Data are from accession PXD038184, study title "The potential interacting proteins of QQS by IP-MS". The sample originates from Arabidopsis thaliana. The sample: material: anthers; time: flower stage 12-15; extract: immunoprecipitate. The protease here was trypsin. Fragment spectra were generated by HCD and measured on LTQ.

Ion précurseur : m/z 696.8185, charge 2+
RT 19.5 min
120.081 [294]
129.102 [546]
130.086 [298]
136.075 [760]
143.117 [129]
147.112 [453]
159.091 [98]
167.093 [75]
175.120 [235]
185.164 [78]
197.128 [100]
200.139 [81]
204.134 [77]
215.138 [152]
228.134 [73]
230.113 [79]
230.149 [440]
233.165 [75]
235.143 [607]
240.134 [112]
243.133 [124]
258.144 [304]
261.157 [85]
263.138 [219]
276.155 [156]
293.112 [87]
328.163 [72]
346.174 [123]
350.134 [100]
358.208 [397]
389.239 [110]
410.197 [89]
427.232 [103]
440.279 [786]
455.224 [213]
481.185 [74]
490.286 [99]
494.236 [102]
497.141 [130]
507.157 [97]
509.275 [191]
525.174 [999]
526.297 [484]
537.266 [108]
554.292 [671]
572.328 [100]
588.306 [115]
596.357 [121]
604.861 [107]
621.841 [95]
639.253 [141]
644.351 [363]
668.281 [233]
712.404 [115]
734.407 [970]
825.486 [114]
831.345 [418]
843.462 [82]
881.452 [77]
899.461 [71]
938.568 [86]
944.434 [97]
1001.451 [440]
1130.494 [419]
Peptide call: VYEGLYC[Propionamide]MSTR - fairly high
Mods: propionamide on C7
Formula: C60H93N15O19S2
Precursor error: +0.8 ppm
Bonds covered: 7 of 10
Species: Arabidopsis thaliana
Assigned peaks: 175.120 is y1, 494.236 is y4, 668.281 is y5, 831.345 is y6, 944.434 is y7, 1001.451 is y8, 1130.494 is y9, 263.138 is b2, 346.174 is y3-NH3, 235.143 is a2, 350.134 is YEG internal, 136.075 is imm(Y)